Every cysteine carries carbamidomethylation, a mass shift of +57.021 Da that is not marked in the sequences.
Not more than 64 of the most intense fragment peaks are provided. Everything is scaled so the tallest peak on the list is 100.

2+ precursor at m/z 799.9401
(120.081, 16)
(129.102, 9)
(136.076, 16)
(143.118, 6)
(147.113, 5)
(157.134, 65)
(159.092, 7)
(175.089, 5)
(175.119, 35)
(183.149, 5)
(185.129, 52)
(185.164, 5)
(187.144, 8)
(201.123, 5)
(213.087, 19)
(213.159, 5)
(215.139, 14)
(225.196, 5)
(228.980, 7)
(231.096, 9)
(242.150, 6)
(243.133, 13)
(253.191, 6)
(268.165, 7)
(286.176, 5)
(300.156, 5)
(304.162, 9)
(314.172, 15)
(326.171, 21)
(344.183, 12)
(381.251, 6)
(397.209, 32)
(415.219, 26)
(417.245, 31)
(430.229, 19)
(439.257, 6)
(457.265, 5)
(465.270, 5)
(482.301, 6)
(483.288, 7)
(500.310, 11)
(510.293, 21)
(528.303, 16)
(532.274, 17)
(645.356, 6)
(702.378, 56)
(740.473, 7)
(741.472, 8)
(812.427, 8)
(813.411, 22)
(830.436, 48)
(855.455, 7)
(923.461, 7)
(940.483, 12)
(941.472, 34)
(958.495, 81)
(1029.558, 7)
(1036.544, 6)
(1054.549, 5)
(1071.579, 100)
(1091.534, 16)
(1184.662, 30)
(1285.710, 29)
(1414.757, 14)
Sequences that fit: not identified

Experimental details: Sample details: organism: Metallosphaera javensis and Candidatus Micrarchaeota ARM-1; material: whole cells; treatment: co-culture with symbiont ARM-1. The digest was prepared with trypsin. Run on Orbitrap Exploris 480, fragmented with HCD.